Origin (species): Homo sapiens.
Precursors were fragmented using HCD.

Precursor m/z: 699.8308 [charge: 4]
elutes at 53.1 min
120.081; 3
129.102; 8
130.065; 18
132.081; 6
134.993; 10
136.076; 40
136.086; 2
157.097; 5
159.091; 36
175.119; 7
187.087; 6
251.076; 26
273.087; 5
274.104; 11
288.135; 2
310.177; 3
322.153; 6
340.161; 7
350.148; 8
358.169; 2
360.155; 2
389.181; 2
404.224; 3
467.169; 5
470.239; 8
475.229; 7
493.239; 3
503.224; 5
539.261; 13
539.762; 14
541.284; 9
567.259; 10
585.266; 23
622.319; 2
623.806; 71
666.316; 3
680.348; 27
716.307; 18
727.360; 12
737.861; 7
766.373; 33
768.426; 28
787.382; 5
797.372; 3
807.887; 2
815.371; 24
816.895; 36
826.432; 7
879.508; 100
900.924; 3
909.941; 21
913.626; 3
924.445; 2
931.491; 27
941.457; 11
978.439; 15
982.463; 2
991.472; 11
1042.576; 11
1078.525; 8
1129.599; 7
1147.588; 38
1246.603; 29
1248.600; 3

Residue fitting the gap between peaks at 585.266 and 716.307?
The gap is 131.041, which matches methionine (M), residue mass 131.040.

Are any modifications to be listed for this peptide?
No modifications to list.

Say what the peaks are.
- y1, 175.119
- y3, 404.224
- y4, 541.284
- y5, 727.360
- y6, 826.432
- y7, 941.457
- y8, 1078.525
- y8++, 539.762
- y10, 1246.603
- y10++, 623.806
- y11++, 680.348
- y12++, 737.861
- y13++, 766.373
- y14++, 816.895
- y15++, 909.941
- y16++, 991.472
- b5, 470.239
- b6, 585.266
- b7, 716.307
- b8, 815.371
- b9, 978.439
- y14-H2O++, 807.887
- y15-H2O++, 900.924
- y16-H2O++, 982.463
- b6-H2O, 567.259
- a8, 787.382
- internal TGD, 274.104
- internal WT, 288.135
- internal YW-CO, 322.153
- internal YW, 350.148
- internal PFD, 360.155
- F immonium, 120.081
- Y immonium, 136.076
- W immonium, 159.091

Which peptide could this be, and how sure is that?
PAGPFDMVYWTGDIPAHDVWHQTR
Assignment confidence: very strong, 99%